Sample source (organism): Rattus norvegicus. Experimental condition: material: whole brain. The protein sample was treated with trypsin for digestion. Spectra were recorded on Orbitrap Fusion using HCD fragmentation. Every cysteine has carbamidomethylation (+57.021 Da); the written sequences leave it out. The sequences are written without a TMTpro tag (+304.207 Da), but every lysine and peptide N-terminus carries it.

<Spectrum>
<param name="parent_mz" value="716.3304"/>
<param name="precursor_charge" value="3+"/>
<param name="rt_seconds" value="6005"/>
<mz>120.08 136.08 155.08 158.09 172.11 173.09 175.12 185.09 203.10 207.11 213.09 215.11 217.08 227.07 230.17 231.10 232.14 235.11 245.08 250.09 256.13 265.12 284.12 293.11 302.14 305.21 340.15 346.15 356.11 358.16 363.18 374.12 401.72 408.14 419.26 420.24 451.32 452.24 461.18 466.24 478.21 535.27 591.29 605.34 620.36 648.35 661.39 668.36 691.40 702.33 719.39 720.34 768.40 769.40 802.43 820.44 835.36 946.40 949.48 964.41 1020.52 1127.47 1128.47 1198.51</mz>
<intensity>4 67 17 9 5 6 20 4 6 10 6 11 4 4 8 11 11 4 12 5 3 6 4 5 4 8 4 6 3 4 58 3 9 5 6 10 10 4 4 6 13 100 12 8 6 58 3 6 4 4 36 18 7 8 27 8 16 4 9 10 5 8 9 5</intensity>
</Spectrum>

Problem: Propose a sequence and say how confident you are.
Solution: DDIATEAYEDELDMGR - 0.99

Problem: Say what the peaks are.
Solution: 175.12 is y1+, 232.14 is y2+, 363.18 is y3+, 478.21 is y4+, 591.29 is y5+, 720.34 is y6+, 835.36 is y7+, 964.41 is y8+, 1127.47 is y9+, 1198.51 is y10+, 420.24 is b1+, 535.27 is b2+, 648.35 is b3+, 719.39 is b4+, 820.44 is b5+, 949.48 is b6+, 1020.52 is b7+, 158.09 is y1-NH3+, 215.11 is y2-NH3+, 346.15 is y3-NH3+, 461.18 is y4-NH3+, 231.10 is y4-NH3++, 702.33 is y6-H2O+, 946.40 is y8-H2O+, 802.43 is b5-H2O+, 620.36 is a3+, 691.40 is a4+, 155.08 is AT-H2O internal, 173.09 is AT internal, 207.11 is AY-CO internal, 217.08 is ED-CO internal, 227.07 is ED-H2O internal, 235.11 is AY internal, 245.08 is ED internal, 265.12 is YE-CO internal, 284.12 is ATE-H2O internal, 293.11 is YE internal, 302.14 is ATE internal, 340.15 is DEL-H2O internal, 356.11 is EDE-H2O internal, 358.16 is DEL internal, 374.12 is EDE internal, 408.14 is YED internal, 136.08 is immonium Y, 305.21 is intact tag, 1128.47 is y9+ isotope

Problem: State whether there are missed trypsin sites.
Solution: None present.

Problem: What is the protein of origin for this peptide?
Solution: Metabotropic glycine receptor (Gpr158, D4A6L0), residues 676 to 691; the same sequence is also encoded elsewhere (other genes: 1).

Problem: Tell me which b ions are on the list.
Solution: b1, b2, b3, b4, b5, b6 and b7.

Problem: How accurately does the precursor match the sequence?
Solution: m/z (calc) = 716.3305; error = -0.1 ppm.